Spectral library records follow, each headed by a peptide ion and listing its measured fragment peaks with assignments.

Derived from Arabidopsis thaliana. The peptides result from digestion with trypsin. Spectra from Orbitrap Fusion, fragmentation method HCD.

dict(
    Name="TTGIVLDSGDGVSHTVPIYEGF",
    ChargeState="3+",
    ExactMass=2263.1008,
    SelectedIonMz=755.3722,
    peakList=[(120.080, 657, "immonium F"), (130.086, 54), (136.075, 480, "immonium Y"), (143.118, 67), (166.086, 999, "y(1)"), (169.061, 55), (175.107, 99, "a(2)"), (177.102, 269), (183.149, 240, "internal-PI-CO"), (185.092, 72, "b(2)-H2O"), (203.102, 142, "b(2)"), (211.144, 206, "internal-PI"), (223.108, 627, "y(2)"), (242.114, 306, "b(3)-H2O"), (260.124, 255, "b(3)"), (265.118, 164, "internal-YE-CO"), (270.182, 90, "internal-GIV"), (272.161, 57, "internal-TGI"), (293.114, 318, "internal-YE"), (327.204, 48), (334.140, 114, "y(3)-H2O"), (345.214, 322, "a(4)"), (350.135, 119, "internal-YEG"), (352.150, 76, "y(3)"), (355.198, 75, "b(4)-H2O"), (359.193, 45), (373.209, 298, "b(4)"), (436.256, 43), (444.283, 79, "a(5)"), (454.267, 119, "b(5)-H2O"), (472.277, 162, "b(5)"), (475.257, 50), (497.205, 45, "y(4)-H2O"), (503.251, 121, "internal-PIYE"), (515.216, 61, "y(4)"), (567.349, 60, "b(6)-H2O"), (585.363, 50, "b(6)"), (711.849, 46, "b(15)-H2O(2+)"), (720.853, 45, "b(15)(2+)"), (725.352, 108, "y(6)"), (753.359, 46), (761.886, 50), (770.389, 55, "b(16)(2+)"), (822.380, 54), (840.388, 90, "y(16)(2+)"), (856.345, 61), (937.409, 98), (955.414, 125), (969.430, 70), (1050.496, 160), (1068.497, 203), (1149.555, 92, "y(10)"), (1165.549, 86), (1167.565, 156), (1278.633, 69), (1279.634, 86), (1337.671, 48), (1377.703, 62), (1378.700, 83), (1441.697, 74), (1521.755, 78, "b(16)-H2O"), (1522.759, 80, "b(16)-H2O M+1"), (1539.765, 121, "b(16)"), (1540.770, 159, "b(16) M+1")]
)
Match confidence: secure

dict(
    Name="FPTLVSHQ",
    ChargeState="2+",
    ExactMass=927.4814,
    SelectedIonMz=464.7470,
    peakList=[(76.618, 24), (84.044, 51, "immonium Q-NH3"), (86.096, 999, "immonium L/I"), (86.102, 39), (93.765, 25), (101.071, 29, "immonium Q"), (110.071, 106, "immonium H"), (120.081, 366, "immonium F"), (129.102, 61), (130.011, 25), (130.050, 49, "y(1)-NH3"), (136.076, 58), (143.118, 49), (144.076, 24), (147.076, 77, "y(1)"), (147.113, 40), (157.097, 52), (171.113, 206, "internal-PT-CO"), (175.119, 62), (181.097, 49, "internal-PT-H2O"), (181.622, 58), (181.641, 39), (183.151, 28), (185.165, 28), (197.128, 40, "internal-TL-H2O"), (199.107, 70, "internal-PT"), (199.180, 194), (201.123, 25), (215.140, 41, "internal-TL"), (217.133, 92, "a(2)"), (225.098, 79, "internal-SH"), (227.175, 79), (230.114, 43), (237.123, 53), (245.127, 59, "b(2)"), (262.140, 73), (284.136, 127, "y(2)"), (325.188, 29), (326.172, 51), (335.552, 29), (345.226, 53), (365.325, 28), (371.168, 201, "y(3)"), (391.082, 24), (391.215, 146, "y(7)(2+)"), (470.238, 100, "y(4)"), (472.278, 233), (510.308, 37), (583.319, 118, "y(5)"), (586.364, 47), (588.311, 68), (589.312, 88), (666.346, 28, "y(6)-H2O"), (684.369, 239, "y(6)"), (687.406, 41), (701.391, 132), (702.396, 257), (757.429, 47), (758.447, 58), (781.412, 27, "y(7)"), (798.449, 26), (814.473, 33), (815.473, 243), (879.400, 30)]
)
Match confidence: secure

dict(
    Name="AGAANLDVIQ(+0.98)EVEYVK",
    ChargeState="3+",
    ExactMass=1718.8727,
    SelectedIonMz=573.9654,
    peakList=[(102.055, 123, "immonium E"), (110.060, 222), (110.071, 404), (120.081, 215), (129.066, 106, "b(2)"), (129.102, 101, "y(1)-H2O"), (130.086, 100, "y(1)-NH3"), (136.039, 231), (136.075, 188, "immonium Y"), (147.113, 230, "y(1)"), (153.065, 115), (181.634, 149), (199.180, 420), (200.102, 112, "b(3)"), (212.103, 180), (215.140, 106), (227.176, 178), (228.135, 138, "internal-NL"), (229.119, 225, "internal-LD"), (239.114, 217), (246.182, 187, "y(2)"), (293.114, 99, "internal-EY"), (307.107, 90), (340.154, 160), (343.161, 110, "internal-NLD"), (352.198, 126), (358.161, 144, "internal-Q(+0.98)EV"), (359.171, 103), (368.156, 177, "b(5)-NH3"), (385.184, 127, "b(5)"), (392.181, 170, "internal-VEY"), (409.245, 360, "y(3)"), (437.288, 150), (453.246, 100), (465.283, 160), (469.197, 133), (481.243, 174, "b(6)-NH3"), (487.206, 121, "internal-Q(+0.98)EVE"), (498.269, 104, "b(6)"), (520.277, 147, "y(4)-H2O"), (530.234, 112), (538.289, 346, "y(4)"), (565.283, 105), (597.271, 99), (613.295, 477, "b(7)"), (637.358, 382, "y(5)"), (650.270, 92), (665.265, 100), (682.296, 356), (683.281, 441), (695.336, 299, "b(8)-NH3"), (712.364, 415, "b(8)"), (766.401, 548, "y(6)"), (796.374, 143), (825.440, 100, "b(9)"), (877.433, 248, "y(7)-H2O"), (894.453, 100), (895.445, 999, "y(7)"), (920.409, 95), (921.390, 230), (976.508, 131), (994.514, 146), (1008.530, 284, "y(8)"), (1034.468, 111)]
)
Match confidence: secure